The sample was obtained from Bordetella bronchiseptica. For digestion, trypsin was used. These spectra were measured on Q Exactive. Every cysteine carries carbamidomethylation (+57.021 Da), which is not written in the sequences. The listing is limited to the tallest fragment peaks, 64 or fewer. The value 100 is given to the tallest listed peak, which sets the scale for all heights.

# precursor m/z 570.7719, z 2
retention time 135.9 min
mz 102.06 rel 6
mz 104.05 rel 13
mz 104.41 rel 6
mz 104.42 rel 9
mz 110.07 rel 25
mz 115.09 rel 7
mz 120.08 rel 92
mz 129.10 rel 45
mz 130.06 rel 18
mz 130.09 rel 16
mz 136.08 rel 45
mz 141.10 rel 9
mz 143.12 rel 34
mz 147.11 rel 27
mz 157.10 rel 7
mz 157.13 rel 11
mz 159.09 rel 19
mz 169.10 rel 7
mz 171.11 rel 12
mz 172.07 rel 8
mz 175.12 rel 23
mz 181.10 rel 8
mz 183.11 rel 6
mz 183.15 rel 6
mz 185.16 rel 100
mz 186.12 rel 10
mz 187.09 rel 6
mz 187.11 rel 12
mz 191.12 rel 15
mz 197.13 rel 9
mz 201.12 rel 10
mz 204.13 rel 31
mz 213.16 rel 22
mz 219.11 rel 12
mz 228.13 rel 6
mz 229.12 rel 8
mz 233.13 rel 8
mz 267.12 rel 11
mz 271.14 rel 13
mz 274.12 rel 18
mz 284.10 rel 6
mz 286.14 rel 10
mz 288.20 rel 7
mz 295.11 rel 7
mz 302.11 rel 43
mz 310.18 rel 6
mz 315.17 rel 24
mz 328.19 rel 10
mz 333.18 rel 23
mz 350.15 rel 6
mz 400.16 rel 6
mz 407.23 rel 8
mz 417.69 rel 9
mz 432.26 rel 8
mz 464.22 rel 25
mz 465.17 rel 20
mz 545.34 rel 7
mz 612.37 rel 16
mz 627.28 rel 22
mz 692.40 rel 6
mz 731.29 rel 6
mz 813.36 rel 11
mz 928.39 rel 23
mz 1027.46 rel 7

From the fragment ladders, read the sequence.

Precursor: m/z 570.7719; charge: 2+; neutral mass: 1139.529 Da.

The y series goes from the C-terminus, and its starting value is water plus a proton (19.018):
y1 147.11: +128.09 = K
y2 204.13: +57.02 = G
y3 333.18: +129.05 = E
y4 464.22: +131.04 = M
y5 627.28: +163.06 = Y
y6 813.36: +186.08 = W
y7 928.39: +115.03 = D
y8 1027.46: +99.07 = V
Step from the final y ion to the whole peptide (MH+): 113.08 = L/I

Beginning at a proton (1.007), read the b ions from the N-terminus:
b2 213.16: +212.15 = a gap consistent with L/I + V
b3 328.19: +115.03 = D

The spectrum matches IVDWYMEGK, whose calculated mass is 1139.532 Da. The mass differences alone cannot distinguish L from I.

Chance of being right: 0.99
Peak identities:
102.06	Imm-E
104.05	Imm-M
129.10	y1-H2O
130.09	y1-NH3
136.08	Imm-Y
147.11	y1
159.09	Imm-W
185.16	a2
186.12	y2-H2O
187.11	y2-NH3
204.13	y2
213.16	b2
267.12	int YM-CO
274.12	int DW-CO
295.11	int YM
302.11	int DW
310.18	b3-H2O
315.17	y3-H2O
328.19	b3
333.18	y3
350.15	int WY
464.22	y4
627.28	y5
813.36	y6
928.39	y7
1027.46	y8